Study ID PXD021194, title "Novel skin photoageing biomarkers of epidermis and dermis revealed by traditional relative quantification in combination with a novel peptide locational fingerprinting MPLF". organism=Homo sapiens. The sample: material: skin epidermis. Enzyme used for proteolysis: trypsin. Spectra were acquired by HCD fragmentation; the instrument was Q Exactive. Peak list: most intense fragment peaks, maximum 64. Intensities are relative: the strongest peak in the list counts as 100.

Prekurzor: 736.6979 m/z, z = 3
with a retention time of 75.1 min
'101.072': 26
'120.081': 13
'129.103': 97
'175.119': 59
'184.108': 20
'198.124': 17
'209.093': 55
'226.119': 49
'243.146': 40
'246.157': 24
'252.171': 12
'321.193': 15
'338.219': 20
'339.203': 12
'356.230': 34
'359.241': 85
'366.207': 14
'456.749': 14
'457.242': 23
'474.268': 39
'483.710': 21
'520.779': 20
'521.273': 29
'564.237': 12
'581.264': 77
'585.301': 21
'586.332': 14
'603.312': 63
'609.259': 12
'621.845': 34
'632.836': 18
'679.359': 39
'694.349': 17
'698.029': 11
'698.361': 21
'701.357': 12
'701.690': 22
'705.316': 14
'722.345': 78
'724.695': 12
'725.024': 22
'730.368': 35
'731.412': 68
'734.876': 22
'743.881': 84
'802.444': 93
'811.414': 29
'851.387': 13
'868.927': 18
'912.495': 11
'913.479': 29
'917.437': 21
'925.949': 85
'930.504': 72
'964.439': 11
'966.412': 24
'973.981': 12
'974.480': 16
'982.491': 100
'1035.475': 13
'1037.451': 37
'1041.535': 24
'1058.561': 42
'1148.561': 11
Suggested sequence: NKLNDLEDALQQAKEDLAR + an aluminium ion in place of three protons (+23.958 Da) (site open)
Reliability: strong, 90%
Protein: Keratin, type II cytoskeletal 1 (KRT1, P04264)
Protein positions: 442-460
Organism: Homo sapiens
Assigned peaks: 101.072: immonium Q, 175.119: y(1), 226.119: b(2)-17, 243.146: b(2), 246.157: y(2), 338.219: b(3)-18, 339.203: b(3)-17, 356.230: b(3), 359.241: y(3), 366.207: y(6)^2, 456.749: y(8)-18^2, 457.242: y(4)-17, 474.268: y(4), 483.710: b(8)^2, 520.779: y(9)-18^2, 521.273: y(9)-17^2, 581.264: a(5), 585.301: y(5)-18, 586.332: y(10)^2, 603.312: y(5), 609.259: b(5), 621.845: y(11)^2, 679.359: y(12)^2, 694.349: a(6), 705.316: b(6)-17, 722.345: b(6), 731.412: y(6), 734.876: y(13)-18^2, 743.881: y(13)^2, 802.444: y(7), 851.387: b(7), 912.495: y(8)-18, 913.479: y(8)-17, 930.504: y(8), 966.412: b(8), 974.480: y(17)-18^2, 1037.451: b(9), 1041.535: y(9)-17, 1058.561: y(9)